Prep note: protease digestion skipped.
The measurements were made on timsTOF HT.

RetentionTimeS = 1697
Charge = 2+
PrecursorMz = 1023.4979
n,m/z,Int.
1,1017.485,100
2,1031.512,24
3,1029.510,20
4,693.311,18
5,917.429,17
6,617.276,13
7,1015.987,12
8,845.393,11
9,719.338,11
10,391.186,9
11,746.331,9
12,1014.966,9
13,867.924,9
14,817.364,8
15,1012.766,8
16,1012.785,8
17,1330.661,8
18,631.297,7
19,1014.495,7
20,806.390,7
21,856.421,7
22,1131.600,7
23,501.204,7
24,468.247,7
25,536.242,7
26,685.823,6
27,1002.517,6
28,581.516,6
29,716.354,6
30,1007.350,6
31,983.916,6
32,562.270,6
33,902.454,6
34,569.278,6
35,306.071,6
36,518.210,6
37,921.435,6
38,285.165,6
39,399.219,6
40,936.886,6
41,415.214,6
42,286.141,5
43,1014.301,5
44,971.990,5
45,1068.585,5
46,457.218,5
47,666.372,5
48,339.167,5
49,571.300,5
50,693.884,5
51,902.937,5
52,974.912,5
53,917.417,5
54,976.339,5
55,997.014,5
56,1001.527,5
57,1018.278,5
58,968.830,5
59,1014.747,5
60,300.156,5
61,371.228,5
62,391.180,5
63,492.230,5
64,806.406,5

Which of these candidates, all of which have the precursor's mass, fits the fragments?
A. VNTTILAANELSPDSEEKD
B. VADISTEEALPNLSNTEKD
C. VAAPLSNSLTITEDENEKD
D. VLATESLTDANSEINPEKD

B
Tally of matched b and y ions: 1 for A, 11 for B, 2 for C and 3 for D.

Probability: 99%
Assigned peaks:
1017.485,y9
1029.510,b10
693.311,y6
845.393,b8
1330.661,y12
1014.495,prec-H2O^2+
806.390,y7
468.247,b5-H2O
716.354,b7
399.219,b4
286.141,b3
300.156,internal-ADI
371.228,a4
391.180,y3
492.230,y4